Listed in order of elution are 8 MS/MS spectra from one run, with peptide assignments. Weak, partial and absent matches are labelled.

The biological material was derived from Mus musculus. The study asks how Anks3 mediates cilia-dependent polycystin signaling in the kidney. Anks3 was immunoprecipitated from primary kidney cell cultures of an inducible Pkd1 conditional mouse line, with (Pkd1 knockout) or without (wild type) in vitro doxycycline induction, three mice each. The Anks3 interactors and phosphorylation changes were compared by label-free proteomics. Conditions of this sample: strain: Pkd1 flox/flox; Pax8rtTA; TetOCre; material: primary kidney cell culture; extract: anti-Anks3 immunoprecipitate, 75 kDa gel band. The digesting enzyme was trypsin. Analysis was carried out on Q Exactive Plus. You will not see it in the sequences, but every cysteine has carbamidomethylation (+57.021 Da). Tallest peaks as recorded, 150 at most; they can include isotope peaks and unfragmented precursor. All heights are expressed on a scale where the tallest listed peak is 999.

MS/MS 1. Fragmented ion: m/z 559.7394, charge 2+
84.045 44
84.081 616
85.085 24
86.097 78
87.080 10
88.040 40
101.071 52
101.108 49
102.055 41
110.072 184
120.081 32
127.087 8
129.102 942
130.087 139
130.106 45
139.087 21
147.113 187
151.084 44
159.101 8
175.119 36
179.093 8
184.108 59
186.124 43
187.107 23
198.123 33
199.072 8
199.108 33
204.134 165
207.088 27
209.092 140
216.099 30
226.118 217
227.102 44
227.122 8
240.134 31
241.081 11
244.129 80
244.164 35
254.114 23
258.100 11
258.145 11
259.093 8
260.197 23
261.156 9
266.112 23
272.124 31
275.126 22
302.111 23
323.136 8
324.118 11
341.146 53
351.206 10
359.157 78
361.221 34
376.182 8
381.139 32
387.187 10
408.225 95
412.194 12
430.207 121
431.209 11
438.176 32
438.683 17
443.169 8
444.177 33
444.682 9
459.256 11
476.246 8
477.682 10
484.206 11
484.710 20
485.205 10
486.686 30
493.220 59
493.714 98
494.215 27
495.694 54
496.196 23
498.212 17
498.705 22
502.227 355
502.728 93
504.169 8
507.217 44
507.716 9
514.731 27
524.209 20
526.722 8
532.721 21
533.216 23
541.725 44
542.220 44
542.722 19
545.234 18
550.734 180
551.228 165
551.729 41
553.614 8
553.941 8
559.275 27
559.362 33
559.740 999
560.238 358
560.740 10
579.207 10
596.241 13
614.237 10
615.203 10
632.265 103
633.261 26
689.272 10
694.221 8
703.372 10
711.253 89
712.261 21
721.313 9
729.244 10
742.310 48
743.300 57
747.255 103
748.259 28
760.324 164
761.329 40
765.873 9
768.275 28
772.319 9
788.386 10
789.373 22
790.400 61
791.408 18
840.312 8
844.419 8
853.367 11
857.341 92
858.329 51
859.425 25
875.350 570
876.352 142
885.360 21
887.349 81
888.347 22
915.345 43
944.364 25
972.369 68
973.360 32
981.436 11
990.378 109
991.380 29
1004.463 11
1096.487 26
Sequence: DKDQSDGFGK plus a sodium ion in place of a proton (+21.982 Da), site not determined
Estimated confidence: 0.90
Lower-ranked matches: none found
Protein: Scinderin (Scin, Q60604); Taxon: Mus musculus; Observed mass: 1117.464 Da
Peak identities: 84.05 = Imm-Q-NH3; 84.08 = Imm-K-NH3; 85.09 = Imm-K-NH3 isotope; 88.04 = a1; 101.07 = Imm-Q; 101.11 = Imm-K; 120.08 = Imm-F; 129.10 = y1-H2O; 130.09 = y1-NH3; 130.11 = y1-H2O isotope; 147.11 = y1; 186.12 = y2-H2O; 187.11 = y2-NH3; 204.13 = y2; 216.10 = internal QS; 226.12 = b2-H2O; 227.10 = b2-NH3; 227.12 = b2-H2O isotope; 244.13 = b2; 341.15 = b3-H2O; 351.21 = y3; 359.16 = b3; 408.23 = y4; 438.18 = y8 2+; 477.68 = b9-H2O 2+; 486.69 = b9 2+; 493.22 = y9-H2O 2+; 493.71 = y9-NH3 2+; 494.22 = y9-NH3 2+ isotope; 502.23 = y9 2+; 502.73 = y9 2+ isotope; 545.23 = y5; 550.73 = parent-H2O 2+; 551.23 = parent-NH3 2+; 551.73 = parent-NH3 2+ isotope; 559.74 = parent 2+; 560.24 = parent 2+ isotope; 560.74 = parent 2+ 2nd isotope; 632.27 = y6; 694.22 = b6-NH3; 711.25 = b6; 712.26 = b6 isotope; 742.31 = y7-H2O; 743.30 = y7-NH3; 760.32 = y7; 761.33 = y7 isotope; 768.28 = b7; 857.34 = y8-H2O; 858.33 = y8-NH3; 875.35 = y8; 876.35 = y8 isotope; 887.35 = a8; 888.35 = a8 isotope; 915.35 = b8; 972.37 = b9

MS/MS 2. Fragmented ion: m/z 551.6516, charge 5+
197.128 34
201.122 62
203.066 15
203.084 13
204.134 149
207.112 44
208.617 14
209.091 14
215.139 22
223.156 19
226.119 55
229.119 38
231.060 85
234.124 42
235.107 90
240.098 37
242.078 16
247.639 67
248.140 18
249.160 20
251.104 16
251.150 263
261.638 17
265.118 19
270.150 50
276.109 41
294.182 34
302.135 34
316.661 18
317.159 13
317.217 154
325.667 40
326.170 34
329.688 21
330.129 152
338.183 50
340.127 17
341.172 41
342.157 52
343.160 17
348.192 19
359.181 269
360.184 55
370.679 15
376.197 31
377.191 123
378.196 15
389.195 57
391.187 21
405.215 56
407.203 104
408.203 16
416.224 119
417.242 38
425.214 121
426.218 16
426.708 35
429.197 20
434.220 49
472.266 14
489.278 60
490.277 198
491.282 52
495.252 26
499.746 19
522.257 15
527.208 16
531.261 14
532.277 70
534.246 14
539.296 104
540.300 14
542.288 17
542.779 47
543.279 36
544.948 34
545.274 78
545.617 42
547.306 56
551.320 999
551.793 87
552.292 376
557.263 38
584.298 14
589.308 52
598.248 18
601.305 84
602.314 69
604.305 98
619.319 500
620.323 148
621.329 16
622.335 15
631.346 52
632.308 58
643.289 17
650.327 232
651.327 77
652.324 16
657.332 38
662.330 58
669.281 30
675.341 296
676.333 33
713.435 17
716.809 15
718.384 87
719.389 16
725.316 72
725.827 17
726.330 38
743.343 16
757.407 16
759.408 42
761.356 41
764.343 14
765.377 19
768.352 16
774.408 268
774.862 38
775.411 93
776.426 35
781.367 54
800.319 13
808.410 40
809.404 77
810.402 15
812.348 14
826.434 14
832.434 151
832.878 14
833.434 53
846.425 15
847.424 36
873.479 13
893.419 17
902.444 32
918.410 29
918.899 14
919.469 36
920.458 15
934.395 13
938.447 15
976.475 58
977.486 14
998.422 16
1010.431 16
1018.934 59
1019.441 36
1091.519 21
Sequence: LHSSPQMAAQHNM[+15.9949]VDDGSGGVEIW[+15.9949]R
Estimated confidence: 0.70
Lower-ranked matches: none found
Observed mass: 2753.222 Da
Peak identities: 223.16 = a2; 251.15 = b2; 261.64 = b5 2+; 316.66 = b6-H2O 2+; 317.16 = b6-H2O 2+ isotope; 325.67 = b6 2+; 326.17 = b6 2+ isotope; 330.13 = internal VDD; 338.18 = b3; 343.16 = internal GGVE; 359.18 = y2-H2O; 360.18 = y2-H2O isotope; 377.19 = y2; 378.20 = y2 isotope; 391.19 = b7 2+; 407.20 = b4-H2O; 408.20 = b4-H2O isotope; 425.21 = b4; 426.22 = b4 isotope; 426.71 = b8 2+; 472.27 = y3-H2O; 490.28 = y3; 491.28 = y3 isotope; 601.31 = y4-H2O; 619.32 = y4; 620.32 = y4 isotope; 621.33 = y4 2nd isotope; 622.34 = a6; 632.31 = b6-H2O; 643.29 = b12-NH3 2+; 650.33 = b6; 651.33 = b6 isotope; 652.32 = b6 2nd isotope; 716.81 = b13-NH3 2+; 718.38 = y5; 719.39 = y5 isotope; 725.32 = b13 2+; 757.41 = y6-H2O; 764.34 = b7-NH3; 774.86 = b14 2+; 781.37 = b7; 832.43 = y7; 833.43 = y7 isotope; 902.44 = y8-NH3; 918.41 = b17 2+; 919.47 = y8; 976.48 = y9; 977.49 = y9 isotope; 1010.43 = b20-NH3 2+; 1018.93 = b20 2+; 1019.44 = b20 2+ isotope; 1091.52 = y10

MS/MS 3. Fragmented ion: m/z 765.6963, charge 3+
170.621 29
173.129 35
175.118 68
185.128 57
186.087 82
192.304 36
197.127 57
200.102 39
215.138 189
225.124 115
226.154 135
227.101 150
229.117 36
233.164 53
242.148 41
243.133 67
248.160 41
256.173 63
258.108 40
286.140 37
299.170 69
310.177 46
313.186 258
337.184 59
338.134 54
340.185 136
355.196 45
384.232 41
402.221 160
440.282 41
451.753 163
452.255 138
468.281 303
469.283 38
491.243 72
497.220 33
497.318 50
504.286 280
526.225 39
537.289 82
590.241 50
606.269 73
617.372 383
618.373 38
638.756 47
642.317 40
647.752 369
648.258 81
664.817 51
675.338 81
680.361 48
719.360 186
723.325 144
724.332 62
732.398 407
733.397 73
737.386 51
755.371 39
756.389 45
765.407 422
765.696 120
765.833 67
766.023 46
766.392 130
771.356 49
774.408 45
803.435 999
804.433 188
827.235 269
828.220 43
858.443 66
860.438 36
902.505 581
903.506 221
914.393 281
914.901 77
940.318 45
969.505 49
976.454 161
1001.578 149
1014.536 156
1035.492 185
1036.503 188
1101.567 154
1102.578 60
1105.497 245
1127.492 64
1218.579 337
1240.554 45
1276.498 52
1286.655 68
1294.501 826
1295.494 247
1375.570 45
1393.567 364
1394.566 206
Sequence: KPELPDGDN[-17.0265]DDDVVADISNRK
Estimated confidence: 0.70
Lower-ranked matches: none found
Observed mass: 2294.067 Da
Peak identities: 215.14 = internal EL-CO; 225.12 = internal EL-H2O; 226.15 = b2; 227.10 = internal PE; 229.12 = internal DI; 243.13 = internal EL; 286.14 = internal VAD; 337.18 = b3-H2O; 340.19 = internal PEL; 355.20 = b3; 402.22 = y7 2+; 440.28 = a4; 451.75 = y8 2+; 452.26 = y8 2+ isotope; 468.28 = b4; 469.28 = b4 isotope; 504.29 = y4; 590.24 = b11 2+; 617.37 = y5; 618.37 = y5 isotope; 638.76 = b12-H2O 2+; 647.75 = b12 2+; 648.26 = b12 2+ isotope; 664.82 = y12-H2O 2+; 680.36 = b6; 719.36 = b7-H2O; 732.40 = y6; 733.40 = y6 isotope; 737.39 = b7; 765.70 = parent 3+; 803.44 = y7; 804.43 = y7 isotope; 902.51 = y8; 903.51 = y8 isotope; 914.39 = y17 2+; 914.90 = y17 2+ isotope; 1001.58 = y9; 1276.50 = b12-H2O; 1294.50 = b12; 1295.49 = b12 isotope; 1375.57 = b13-H2O; 1393.57 = b13; 1394.57 = b13 isotope

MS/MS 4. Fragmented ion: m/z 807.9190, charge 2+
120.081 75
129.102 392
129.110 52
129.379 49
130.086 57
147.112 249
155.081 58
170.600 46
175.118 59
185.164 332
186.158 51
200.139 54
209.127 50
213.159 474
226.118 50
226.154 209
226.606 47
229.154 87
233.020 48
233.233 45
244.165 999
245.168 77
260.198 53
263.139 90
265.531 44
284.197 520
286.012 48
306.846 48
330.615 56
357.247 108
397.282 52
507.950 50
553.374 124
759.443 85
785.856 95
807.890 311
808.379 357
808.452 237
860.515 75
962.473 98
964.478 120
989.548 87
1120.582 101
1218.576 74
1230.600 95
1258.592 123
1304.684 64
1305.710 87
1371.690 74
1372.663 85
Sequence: IVALMETHS[+79.9663]PVLPK
Estimated confidence: 0.90
Lower-ranked matches: IVALMET[+79.9663]HSPVLPK (prob. 0.05)
The site of the modification is ambiguous.
Monoisotopic mass: 1613.8252 Da; Bonds covered: 7 of 13; Protein: Ankyrin repeat and SAM domain-containing protein 3 (Anks3, Q9CZK6); Taxon: Mus musculus; Observed mass: 1613.823 Da
Peak identities for the first candidate: 129.10 = y1-H2O; 130.09 = y1-NH3; 147.11 = y1; 185.16 = a2; 213.16 = b2; 226.15 = y2-H2O; 244.17 = y2; 245.17 = y2 isotope; 284.20 = b3; 357.25 = y3; 397.28 = b4; 553.37 = y5; 759.44 = y7-H3PO4; 860.52 = y8-H3PO4; 964.48 = b9-H3PO4; 989.55 = y9-H3PO4; 1120.58 = y10-H3PO4; 1218.58 = y10; 1230.60 = a11; 1258.59 = b11; 1304.68 = y12-H3PO4; 1371.69 = b12

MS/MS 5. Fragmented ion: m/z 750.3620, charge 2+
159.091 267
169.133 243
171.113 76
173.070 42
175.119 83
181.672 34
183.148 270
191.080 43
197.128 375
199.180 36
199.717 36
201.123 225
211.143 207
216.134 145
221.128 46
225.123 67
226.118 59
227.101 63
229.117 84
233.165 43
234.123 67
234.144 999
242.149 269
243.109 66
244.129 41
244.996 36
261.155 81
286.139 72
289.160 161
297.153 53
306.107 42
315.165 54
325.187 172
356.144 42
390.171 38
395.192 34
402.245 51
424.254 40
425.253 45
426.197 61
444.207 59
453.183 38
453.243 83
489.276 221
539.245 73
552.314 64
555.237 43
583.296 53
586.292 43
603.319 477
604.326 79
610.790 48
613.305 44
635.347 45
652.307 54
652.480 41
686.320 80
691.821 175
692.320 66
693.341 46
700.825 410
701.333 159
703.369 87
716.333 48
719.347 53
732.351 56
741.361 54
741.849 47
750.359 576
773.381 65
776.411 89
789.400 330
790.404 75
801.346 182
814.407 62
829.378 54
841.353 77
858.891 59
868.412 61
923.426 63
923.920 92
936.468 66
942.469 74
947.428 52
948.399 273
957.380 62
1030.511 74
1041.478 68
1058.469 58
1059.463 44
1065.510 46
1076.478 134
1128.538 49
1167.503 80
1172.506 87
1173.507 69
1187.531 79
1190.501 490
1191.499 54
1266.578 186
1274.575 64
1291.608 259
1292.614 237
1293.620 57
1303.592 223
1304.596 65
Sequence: VPLNQFDFSW[+31.9898]SK
Estimated confidence: 0.90
Lower-ranked matches: none found
Monoisotopic mass: 1498.7092 Da; Bonds covered: 9 of 11; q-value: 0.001; Protein: ATP-dependent RNA helicase DDX18 (Ddx18, Q8K363); Taxon: Mus musculus; Observed mass: 1498.709 Da
Peak identities: 159.09 = Imm-W; 169.13 = a2; 183.15 = internal PL-CO; 197.13 = b2; 211.14 = internal PL; 216.13 = y2-H2O; 234.14 = y2; 243.11 = internal NQ; 306.11 = internal SW[+31.9898]; 325.19 = internal PLN; 424.25 = b4; 453.24 = internal PLNQ; 539.25 = y4; 552.31 = b5; 652.31 = y10 2+; 686.32 = y5; 691.82 = y11-H2O 2+; 692.32 = y11-H2O 2+ isotope; 700.83 = y11 2+; 701.33 = y11 2+ isotope; 741.36 = parent-H2O 2+; 741.85 = parent-NH3 2+; 750.36 = parent 2+; 801.35 = y6; 814.41 = b7; 948.40 = y7; 1076.48 = y8; 1172.51 = y9-H2O; 1173.51 = y9-H2O isotope; 1190.50 = y9; 1191.50 = y9 isotope; 1266.58 = b10; 1303.59 = y10; 1304.60 = y10 isotope

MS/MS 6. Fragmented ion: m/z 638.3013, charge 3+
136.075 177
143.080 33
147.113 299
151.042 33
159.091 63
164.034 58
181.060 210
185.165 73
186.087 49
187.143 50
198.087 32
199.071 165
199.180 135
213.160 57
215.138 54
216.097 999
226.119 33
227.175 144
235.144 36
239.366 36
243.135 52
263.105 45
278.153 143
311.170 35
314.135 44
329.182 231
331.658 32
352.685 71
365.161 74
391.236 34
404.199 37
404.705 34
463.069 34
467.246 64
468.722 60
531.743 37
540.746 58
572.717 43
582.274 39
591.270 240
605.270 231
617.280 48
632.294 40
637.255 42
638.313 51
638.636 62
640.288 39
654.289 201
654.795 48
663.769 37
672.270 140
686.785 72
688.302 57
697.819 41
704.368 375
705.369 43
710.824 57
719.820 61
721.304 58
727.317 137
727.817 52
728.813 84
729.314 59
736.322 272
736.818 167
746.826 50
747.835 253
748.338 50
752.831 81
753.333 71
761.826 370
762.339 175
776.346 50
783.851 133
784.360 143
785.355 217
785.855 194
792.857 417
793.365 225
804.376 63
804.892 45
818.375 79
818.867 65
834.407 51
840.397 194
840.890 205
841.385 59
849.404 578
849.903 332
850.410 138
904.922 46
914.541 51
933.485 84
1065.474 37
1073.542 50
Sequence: SQLIVVEEGSEPSELMK and a calcium ion in place of two protons (+37.947 Da), position not fixed by the fragments
Estimated confidence: 0.90
Lower-ranked matches: none found
Protein: Scinderin (Scin, Q60604); Taxon: Mus musculus; Observed mass: 1911.882 Da
Peak identities: 147.11 = y1; 185.17 = internal IV-CO; 198.09 = b2-H2O; 199.07 = b2-NH3; 199.18 = internal LI-CO; 213.16 = internal IV; 215.14 = internal EL-CO; 216.10 = b2; 227.18 = internal LI; 243.14 = internal EL; 278.15 = y2; 311.17 = b3-H2O; 314.14 = internal SEP; 329.18 = b3; 352.69 = y6 2+; 391.24 = y3; 632.29 = parent-H2O 3+; 686.79 = y12 2+; 704.37 = y6; 705.37 = y6 isotope; 727.32 = y13-H2O 2+; 727.82 = y13-H2O 2+ isotope; 736.32 = y13 2+; 736.82 = y13 2+ isotope; 783.85 = y14-H2O 2+; 792.86 = y14 2+; 793.37 = y14 2+ isotope; 840.40 = y15-H2O 2+; 849.40 = y15 2+; 849.90 = y15 2+ isotope; 850.41 = y15 2+ 2nd isotope; 904.92 = y16-NH3 2+

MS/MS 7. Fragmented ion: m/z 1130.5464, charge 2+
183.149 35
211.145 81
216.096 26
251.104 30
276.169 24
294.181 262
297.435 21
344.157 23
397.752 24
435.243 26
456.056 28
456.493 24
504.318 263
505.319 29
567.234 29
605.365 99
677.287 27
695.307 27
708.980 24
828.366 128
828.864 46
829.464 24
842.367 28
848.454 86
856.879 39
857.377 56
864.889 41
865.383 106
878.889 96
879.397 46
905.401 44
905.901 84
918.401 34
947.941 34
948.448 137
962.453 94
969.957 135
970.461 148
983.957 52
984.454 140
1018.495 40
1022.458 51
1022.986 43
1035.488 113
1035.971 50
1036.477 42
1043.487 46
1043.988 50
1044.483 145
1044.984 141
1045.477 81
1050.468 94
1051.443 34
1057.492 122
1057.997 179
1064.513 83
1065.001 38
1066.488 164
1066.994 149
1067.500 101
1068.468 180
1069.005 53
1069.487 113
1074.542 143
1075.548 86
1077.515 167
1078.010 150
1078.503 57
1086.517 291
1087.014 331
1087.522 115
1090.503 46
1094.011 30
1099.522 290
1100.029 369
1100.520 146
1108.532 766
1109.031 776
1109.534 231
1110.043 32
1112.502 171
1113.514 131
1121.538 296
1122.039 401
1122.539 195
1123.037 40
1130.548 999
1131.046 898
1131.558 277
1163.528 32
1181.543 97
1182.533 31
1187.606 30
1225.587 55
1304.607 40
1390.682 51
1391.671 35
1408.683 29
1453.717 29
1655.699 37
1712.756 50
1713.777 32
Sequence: YSTNTQIQVLPEGGETPIFK, carrying a calcium ion in place of two protons (+37.947 Da) at an undetermined site
Estimated confidence: 0.40
Lower-ranked matches: none found
Observed mass: 2259.078 Da
Peak identities: 251.10 = b2; 276.17 = y2-H2O; 294.18 = y2; 344.16 = internal NTQ; 504.32 = y4; 505.32 = y4 isotope; 567.23 = b5; 605.37 = y5; 677.29 = b6-H2O; 695.31 = b6; 848.45 = y8; 1018.50 = b9-NH3; 1112.50 = y10; 1113.51 = y10 isotope; 1121.54 = parent-H2O 2+; 1122.04 = parent-H2O 2+ isotope; 1122.54 = parent-H2O 2+ 2nd isotope; 1123.04 = parent-H2O 2+ 3rd isotope; 1130.55 = parent 2+; 1131.05 = parent 2+ isotope; 1225.59 = y11; 1655.70 = b15

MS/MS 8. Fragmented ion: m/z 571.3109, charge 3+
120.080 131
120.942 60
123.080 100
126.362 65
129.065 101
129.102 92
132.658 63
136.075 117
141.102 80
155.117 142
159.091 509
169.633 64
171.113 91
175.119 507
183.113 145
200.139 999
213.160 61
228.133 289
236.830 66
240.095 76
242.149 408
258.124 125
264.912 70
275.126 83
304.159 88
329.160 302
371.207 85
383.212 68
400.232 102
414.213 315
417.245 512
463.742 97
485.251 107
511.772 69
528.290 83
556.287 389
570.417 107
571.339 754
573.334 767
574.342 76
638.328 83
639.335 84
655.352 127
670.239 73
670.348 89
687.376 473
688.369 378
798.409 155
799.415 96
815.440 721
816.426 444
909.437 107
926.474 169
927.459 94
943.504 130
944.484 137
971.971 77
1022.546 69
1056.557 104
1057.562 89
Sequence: NLWAAVLQQN[+0.9840]GVLER
Estimated confidence: 0.50
Lower-ranked matches: NLWAAVLQ[+0.9840]QNGVLER (prob. 0.15); NLWAAVLQQ[+0.9840]NGVLER (prob. 0.15); NLWAAVLQQNGVLER with an M+1 precursor (prob. 0.05)
Deamidation and a 13C precursor both add about 1 Da.
Protein: Peroxisomal acyl-coenzyme A oxidase 3 (Acox3, Q9EPL9); Taxon: Mus musculus; Observed mass: 1710.911 Da
Peak identities for the first candidate: 159.09 = Imm-W; 171.11 = internal AV; 175.12 = y1; 200.14 = a2; 213.16 = internal VL; 228.13 = b2; 242.15 = internal LQ; 258.12 = internal WA; 304.16 = y2; 329.16 = internal WAA; 371.21 = internal LWA; 414.21 = b3; 417.25 = y3; 463.74 = y8-H2O 2+; 485.25 = b4; 528.29 = a5; 556.29 = b5; 573.33 = y5; 574.34 = y5 isotope; 638.33 = b6-NH3; 655.35 = b6; 670.35 = y6-H2O; 688.37 = y6; 798.41 = y7-H2O; 799.42 = y7-H2O isotope; 816.43 = y7; 926.47 = y8-H2O; 927.46 = y8-NH3; 944.48 = y8